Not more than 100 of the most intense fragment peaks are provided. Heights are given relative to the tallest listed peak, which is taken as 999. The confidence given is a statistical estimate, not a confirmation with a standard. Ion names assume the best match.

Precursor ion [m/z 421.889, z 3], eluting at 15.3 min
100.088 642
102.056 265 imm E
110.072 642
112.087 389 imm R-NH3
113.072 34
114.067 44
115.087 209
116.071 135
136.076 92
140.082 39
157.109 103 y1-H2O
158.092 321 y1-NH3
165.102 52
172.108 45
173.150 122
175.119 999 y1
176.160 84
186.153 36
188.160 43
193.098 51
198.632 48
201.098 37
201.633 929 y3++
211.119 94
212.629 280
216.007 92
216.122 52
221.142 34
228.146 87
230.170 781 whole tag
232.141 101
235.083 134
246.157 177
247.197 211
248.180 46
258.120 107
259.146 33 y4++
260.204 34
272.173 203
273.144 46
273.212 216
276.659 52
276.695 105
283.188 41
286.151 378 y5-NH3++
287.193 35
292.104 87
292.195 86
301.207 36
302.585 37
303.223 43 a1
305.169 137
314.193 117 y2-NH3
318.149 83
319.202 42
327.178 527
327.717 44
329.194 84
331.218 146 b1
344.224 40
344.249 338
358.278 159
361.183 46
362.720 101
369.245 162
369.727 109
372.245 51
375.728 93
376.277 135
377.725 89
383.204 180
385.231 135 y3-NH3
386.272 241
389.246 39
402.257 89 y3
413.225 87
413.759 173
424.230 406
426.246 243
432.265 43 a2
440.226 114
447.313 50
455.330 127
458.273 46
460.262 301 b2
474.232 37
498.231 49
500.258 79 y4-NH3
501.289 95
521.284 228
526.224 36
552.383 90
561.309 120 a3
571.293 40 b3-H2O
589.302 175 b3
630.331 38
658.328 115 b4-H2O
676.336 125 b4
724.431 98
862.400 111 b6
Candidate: [+229.1629]-TEESADARR (confidence 99%)
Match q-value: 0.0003
Observed mass: 1262.645 Da
Order not fixed by the main ion series: A7-R8

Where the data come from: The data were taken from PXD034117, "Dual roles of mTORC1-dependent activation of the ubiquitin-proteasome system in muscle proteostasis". Organism of origin: Mus musculus. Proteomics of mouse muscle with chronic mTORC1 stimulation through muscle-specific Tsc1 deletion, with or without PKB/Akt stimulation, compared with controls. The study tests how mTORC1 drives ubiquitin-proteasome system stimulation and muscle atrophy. The sample: material: skeletal muscle. The proteins underwent trypsin digestion. Source instrument: Q Exactive HF.